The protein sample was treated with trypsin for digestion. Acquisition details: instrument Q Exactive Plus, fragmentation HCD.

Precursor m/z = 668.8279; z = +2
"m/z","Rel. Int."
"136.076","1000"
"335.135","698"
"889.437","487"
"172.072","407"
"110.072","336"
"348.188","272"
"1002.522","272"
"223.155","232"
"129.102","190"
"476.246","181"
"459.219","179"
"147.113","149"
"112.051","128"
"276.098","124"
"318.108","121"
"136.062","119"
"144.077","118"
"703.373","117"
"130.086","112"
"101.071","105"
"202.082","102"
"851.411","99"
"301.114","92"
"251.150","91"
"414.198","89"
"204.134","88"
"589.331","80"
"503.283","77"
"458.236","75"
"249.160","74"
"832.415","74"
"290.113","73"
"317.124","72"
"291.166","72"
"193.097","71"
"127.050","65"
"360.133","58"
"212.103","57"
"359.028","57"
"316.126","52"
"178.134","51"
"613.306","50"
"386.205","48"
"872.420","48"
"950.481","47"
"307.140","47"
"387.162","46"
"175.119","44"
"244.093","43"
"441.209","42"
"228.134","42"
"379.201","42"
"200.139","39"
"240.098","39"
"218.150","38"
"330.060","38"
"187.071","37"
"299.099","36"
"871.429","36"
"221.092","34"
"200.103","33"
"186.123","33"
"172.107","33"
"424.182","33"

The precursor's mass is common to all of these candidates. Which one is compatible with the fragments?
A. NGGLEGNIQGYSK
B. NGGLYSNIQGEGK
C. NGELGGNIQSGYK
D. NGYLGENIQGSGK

Choose D, NGYLGENIQGSGK. Number of matched b and y ions: 3 for A, 4 for B, 5 for C and 12 for D.

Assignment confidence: confident, 99%
Peak assignments:
m/z 101.071: Q immonium
m/z 129.102: y1-18
m/z 130.086: y1-17
m/z 136.076: Y immonium
m/z 144.077: a2
m/z 147.113: y1
m/z 172.072: b2
m/z 186.123: y2-18
m/z 187.071: int(GE)
m/z 193.097: int(GY-28)
m/z 200.139: int(NI-28)
m/z 202.082: int(GSG)
m/z 204.134: y2
m/z 221.092: int(GY)
m/z 228.134: int(NI)
m/z 244.093: int(EN)
m/z 291.166: y3
m/z 301.114: int(GEN)
m/z 307.140: a3
m/z 317.124: b3-18
m/z 318.108: b3-17
m/z 335.135: b3
m/z 348.188: y4
m/z 386.205: int(IQGS)
m/z 414.198: int(LGEN)
m/z 458.236: y5-18
m/z 459.219: y5-17
m/z 476.246: y5
m/z 589.331: y6
m/z 703.373: y7
m/z 832.415: y8
m/z 871.429: y9-18
m/z 889.437: y9
m/z 1002.522: y10